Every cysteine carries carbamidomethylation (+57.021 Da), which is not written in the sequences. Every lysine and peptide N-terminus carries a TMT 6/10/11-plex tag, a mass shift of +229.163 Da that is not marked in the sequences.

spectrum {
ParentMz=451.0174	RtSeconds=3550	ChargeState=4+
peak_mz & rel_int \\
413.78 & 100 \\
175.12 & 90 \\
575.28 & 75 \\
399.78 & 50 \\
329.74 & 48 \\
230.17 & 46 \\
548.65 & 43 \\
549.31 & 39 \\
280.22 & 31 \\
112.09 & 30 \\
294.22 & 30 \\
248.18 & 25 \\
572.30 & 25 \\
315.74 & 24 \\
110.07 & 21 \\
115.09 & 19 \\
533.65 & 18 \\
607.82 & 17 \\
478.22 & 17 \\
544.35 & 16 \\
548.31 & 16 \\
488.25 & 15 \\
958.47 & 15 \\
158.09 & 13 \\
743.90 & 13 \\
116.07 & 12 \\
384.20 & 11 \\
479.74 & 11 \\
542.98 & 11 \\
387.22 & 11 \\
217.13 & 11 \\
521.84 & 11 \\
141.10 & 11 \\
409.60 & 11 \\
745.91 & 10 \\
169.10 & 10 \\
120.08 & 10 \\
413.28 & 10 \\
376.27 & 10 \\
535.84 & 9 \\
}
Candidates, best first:
- KAPAPFRPSSER (confidence 0.99)
Modified residues: only the fixed ones
Elemental formula: C75[13C]8H135N21[15N]2O21
Intensity explained: 60%
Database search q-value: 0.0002
Protein match: 182 kDa tankyrase-1-binding protein (Tnks1bp1, P58871)
Observed mass: 1800.040 Da
Fragment matches:
b(4)(2+): 413.78
y(1): 175.12
y(5): 575.28
b(2)(2+): 329.74
whole tag: 230.17
imm. R-NH3: 112.09
b(1)(2+): 294.22
y(10)(2+): 572.30
y(11)(2+): 607.82
y(4): 478.22
y(8)(2+): 488.25
y(8)-NH3: 958.47
y(1)-NH3: 158.09
y(8)-NH3(2+): 479.74
b(11)(3+): 542.98
internal AP-CO: 141.10
b(7)(3+): 409.60
internal AP: 169.10
imm. F: 120.08
b(6)(2+): 535.84

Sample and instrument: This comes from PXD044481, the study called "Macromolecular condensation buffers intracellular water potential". The analysed material came from Mus musculus. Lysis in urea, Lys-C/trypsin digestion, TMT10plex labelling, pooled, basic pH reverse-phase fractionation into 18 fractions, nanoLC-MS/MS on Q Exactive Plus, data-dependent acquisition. Sample conditions: material: primary lung fibroblasts; tmt channels: control, hypoosmotic, hyperosmotic, low temperature, high temperature (duplicates) mixed in one run. Protease for the digest: trypsin. Fragmented by HCD.